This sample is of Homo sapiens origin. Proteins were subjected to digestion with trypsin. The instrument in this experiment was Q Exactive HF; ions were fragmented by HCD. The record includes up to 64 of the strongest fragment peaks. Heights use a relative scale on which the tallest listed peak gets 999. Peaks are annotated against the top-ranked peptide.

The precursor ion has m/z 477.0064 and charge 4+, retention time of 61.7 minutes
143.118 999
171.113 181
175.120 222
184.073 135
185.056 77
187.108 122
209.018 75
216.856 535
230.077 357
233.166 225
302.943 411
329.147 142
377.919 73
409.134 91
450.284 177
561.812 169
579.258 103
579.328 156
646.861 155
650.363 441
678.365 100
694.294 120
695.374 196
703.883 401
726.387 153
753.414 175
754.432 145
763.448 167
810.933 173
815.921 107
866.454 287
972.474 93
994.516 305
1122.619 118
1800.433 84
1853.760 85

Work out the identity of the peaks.
143.118 → a2
171.113 → b2
175.120 → y1
230.077 → int. ND
329.147 → int. VND
450.284 → y3
561.812 → y9++
579.328 → y4
646.861 → y11++
650.363 → y5
695.374 → y12-NH3++
703.883 → y12++
753.414 → y13++
763.448 → y6
810.933 → y14++
866.454 → y7
994.516 → y8
1122.619 → y9

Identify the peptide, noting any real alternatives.
AVNDVNGLKQCLAEFKR
Confidence: near certain
Lower-ranked matches: none in contention

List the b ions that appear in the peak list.
b2.